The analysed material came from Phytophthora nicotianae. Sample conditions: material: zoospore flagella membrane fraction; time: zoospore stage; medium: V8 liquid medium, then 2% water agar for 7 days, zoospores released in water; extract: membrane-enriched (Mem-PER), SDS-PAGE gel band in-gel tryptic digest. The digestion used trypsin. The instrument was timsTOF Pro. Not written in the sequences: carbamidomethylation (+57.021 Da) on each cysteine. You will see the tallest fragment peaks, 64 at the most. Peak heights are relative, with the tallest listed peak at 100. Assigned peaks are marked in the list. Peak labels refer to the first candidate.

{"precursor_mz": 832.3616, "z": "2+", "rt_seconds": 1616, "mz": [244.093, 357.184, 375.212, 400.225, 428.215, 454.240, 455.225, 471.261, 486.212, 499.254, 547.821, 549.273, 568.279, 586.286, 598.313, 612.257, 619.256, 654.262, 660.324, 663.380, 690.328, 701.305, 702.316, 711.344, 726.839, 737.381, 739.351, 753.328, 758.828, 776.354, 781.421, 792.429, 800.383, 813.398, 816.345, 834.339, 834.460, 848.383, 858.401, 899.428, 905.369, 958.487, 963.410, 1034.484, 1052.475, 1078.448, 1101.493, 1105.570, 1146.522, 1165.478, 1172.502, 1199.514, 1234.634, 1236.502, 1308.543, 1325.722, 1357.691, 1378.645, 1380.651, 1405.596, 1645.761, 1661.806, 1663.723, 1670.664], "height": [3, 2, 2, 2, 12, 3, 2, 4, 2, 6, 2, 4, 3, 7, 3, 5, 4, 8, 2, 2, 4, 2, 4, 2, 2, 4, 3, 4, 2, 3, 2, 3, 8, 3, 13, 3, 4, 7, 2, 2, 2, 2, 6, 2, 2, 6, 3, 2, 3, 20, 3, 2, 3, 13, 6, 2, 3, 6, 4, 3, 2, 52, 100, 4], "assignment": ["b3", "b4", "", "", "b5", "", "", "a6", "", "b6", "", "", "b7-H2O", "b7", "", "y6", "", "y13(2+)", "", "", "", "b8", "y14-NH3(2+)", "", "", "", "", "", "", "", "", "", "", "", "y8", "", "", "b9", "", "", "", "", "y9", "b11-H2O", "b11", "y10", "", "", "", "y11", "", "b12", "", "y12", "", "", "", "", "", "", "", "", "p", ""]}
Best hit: AGDLAASDFGFM(+15.99)GM(+15.99)GGK
Match probability: 99%
Modifications: oxidation on M12 and oxidation on M14 | Theoretical neutral mass: 1662.7018 Da | Cleavages seen: 9 of 16 | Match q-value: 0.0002 | Measured neutral mass: 1662.709 Da